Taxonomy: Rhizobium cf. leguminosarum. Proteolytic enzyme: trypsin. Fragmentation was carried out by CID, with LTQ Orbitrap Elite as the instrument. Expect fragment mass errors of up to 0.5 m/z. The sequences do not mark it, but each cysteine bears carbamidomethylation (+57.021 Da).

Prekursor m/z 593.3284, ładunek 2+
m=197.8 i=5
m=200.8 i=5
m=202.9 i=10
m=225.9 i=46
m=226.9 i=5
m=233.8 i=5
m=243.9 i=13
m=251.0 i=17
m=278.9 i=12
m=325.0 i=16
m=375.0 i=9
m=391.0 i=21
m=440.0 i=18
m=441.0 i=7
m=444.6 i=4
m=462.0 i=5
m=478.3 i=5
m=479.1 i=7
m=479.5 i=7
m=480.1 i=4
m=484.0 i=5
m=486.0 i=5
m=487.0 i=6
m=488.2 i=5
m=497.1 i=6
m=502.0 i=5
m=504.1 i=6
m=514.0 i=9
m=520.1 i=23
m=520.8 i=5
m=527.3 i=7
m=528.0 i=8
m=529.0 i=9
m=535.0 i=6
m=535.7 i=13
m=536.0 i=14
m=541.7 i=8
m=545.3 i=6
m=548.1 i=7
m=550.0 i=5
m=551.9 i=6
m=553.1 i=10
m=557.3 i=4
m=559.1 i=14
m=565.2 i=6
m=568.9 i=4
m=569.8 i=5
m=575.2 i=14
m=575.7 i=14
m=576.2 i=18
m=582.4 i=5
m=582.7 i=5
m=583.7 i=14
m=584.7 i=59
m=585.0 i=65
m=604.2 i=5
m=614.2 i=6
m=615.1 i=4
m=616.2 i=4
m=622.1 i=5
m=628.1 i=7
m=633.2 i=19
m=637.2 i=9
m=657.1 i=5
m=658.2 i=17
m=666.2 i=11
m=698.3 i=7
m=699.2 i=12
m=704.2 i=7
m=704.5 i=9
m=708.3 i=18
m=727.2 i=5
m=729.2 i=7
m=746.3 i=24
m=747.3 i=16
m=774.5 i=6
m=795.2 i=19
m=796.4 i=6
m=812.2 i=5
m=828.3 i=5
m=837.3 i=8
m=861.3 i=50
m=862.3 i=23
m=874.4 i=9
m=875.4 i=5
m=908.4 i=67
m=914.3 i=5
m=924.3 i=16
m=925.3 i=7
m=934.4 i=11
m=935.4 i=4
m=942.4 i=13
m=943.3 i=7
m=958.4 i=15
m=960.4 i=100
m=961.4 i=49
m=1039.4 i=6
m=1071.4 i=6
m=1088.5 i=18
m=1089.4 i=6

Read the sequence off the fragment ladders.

The precursor at m/z 593.3284, charge 2+, has a neutral mass of 1184.642 Da.

The y ions, taken from the C-terminus, build up from water plus a proton (19.018):
y2 243.9: +224.9 = possibly K/Q + P
y3 391.0: +147.1 = F
y4 520.1: +129.1 = E
y5 633.2: +113.1 = L/I
y6 746.3: +113.1 = L/I
y7 861.3: +115.0 = D
y8 960.4: +99.1 = V
y9 1088.5: +128.1 = K/Q
Remaining mass between the last y ion and MH+: 97.1 = P

From a start of one proton (1.007), the b ions read from the N-terminal end:
b2 225.9: +224.9 = possibly K/Q + P
b3 325.0: +99.1 = V
b4 440.0: +115.0 = D
b5 553.1: +113.1 = L/I
b6 666.2: +113.1 = L/I
b7 795.2: +129.0 = E
b8 942.4: +147.2 = F
b9 1039.4: +97.0 = P
From the last b ion up to MH+ less water: 128.2 = K/Q

The matching sequence is PQVDLIEFPK, which has a calculated mass of 1184.644 Da. Telling L from I or K from Q takes more than these masses.

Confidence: firm
Ion assignments: {"243.9": "y2", "391.0": "y3", "520.1": "y4", "633.2": "y5", "746.3": "y6", "861.3": "y7", "960.4": "y8", "1088.5": "y9", "225.9": "b2", "325.0": "b3", "440.0": "b4", "553.1": "b5", "666.2": "b6", "795.2": "b7", "942.4": "b8", "1039.4": "b9", "1071.4": "y9-NH3", "924.3": "b8-H2O", "585.0": "precursor-NH3^2", "441.0": "b4 isotope", "796.4": "b7 isotope", "862.3": "y7 isotope", "961.4": "y8 isotope", "1089.4": "y9 isotope"}